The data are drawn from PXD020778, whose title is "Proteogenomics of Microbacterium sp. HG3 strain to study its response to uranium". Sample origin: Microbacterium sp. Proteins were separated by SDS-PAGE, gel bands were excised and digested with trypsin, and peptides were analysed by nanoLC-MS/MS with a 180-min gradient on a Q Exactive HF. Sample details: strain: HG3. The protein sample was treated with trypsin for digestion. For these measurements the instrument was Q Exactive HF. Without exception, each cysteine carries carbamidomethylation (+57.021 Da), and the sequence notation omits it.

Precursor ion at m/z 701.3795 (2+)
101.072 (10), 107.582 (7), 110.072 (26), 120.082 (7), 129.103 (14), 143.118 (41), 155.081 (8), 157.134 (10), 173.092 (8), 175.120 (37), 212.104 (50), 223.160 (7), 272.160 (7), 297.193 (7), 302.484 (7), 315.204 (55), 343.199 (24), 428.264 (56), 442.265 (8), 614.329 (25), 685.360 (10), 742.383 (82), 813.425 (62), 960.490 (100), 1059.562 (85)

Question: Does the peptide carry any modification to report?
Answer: No, nothing to report.

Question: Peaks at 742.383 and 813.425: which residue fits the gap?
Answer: They sit 71.042 apart, and that matches alanine (A) (residue mass 71.037).

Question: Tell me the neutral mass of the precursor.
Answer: From (m/z − 1.00728) × 2 we get 1400.744 Da.

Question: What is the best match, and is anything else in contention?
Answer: ATGIVFAGAGEPGVR [99%]

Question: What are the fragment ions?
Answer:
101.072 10 ?
107.582 7 ?
110.072 26 ?
120.082 7 immonium F
129.103 14 ?
143.118 41 ?
155.081 8 b2-H2O
157.134 10 ?
173.092 8 b2
175.120 37 y1
212.104 50 b3-H2O
223.160 7 ?
272.160 7 int(TGI)
297.193 7 ?
302.484 7 ?
315.204 55 a4
343.199 24 b4
428.264 56 y4
442.265 8 b5
614.329 25 y6
685.360 10 y7
742.383 82 y8
813.425 62 y9
960.490 100 y10
1059.562 85 y11

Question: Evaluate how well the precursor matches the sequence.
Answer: Using the theoretical m/z of 701.3779, one obtains an error of +2.3 ppm.

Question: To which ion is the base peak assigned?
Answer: m/z 960.490 represents y10, namely the last 10 residues (FAGAGEPGVR), charge 1+.